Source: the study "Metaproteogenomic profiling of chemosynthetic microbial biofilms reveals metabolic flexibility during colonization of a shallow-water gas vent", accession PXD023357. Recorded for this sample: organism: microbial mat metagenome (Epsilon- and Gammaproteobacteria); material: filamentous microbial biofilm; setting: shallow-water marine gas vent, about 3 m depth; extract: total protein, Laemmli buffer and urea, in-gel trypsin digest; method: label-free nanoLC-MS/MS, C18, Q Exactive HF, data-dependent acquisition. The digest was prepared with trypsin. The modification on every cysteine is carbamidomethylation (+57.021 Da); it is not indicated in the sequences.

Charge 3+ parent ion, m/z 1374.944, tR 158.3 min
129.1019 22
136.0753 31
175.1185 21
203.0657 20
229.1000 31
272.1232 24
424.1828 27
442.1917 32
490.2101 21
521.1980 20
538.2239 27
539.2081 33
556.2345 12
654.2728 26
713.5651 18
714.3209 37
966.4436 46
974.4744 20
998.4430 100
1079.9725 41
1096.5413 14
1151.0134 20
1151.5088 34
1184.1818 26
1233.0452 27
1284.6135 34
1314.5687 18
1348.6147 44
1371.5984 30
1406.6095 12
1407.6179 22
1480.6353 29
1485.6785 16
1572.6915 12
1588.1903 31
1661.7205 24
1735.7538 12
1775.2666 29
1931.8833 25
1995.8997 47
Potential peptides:
* GVDSSNPM[+15.9949]FNVFANYYAAYPYYSHGMWFITQM[+15.9949]YR (strong)
Modified residues: oxidation on M8 and oxidation on M32; Molecular formula: C192H256N44O53S3; Bonds covered: 12 of 33; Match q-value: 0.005; Neutral mass: 4121.810 Da; Order not shown by the fragments: G1-D3, S4-F12, A13-Y16, P20-Y21, G25-W27, F28-I29, T30-Y33
Peak labels: 175.12 [y1] | 714.32 [y5] | 974.47 [y7] | 1348.61 [y10] | 1485.68 [y11] | 1572.69 [y12] | 1735.75 [y13] | 1995.90 [y15] | 998.44 [y15^2+] | 1079.97 [y16^2+] | 1151.01 [y18^2+] | 1406.61 [y22^2+] | 272.12 [b3] | 1284.61 [y10-64] | 1931.88 [y15-64] | 966.44 [y15-64^2+] | 129.10 [a2] | 203.07 [int. DS] | 424.18 [int. YPY] | 136.08 [imm(Y)] | 1151.51 [y18^2+ isotope]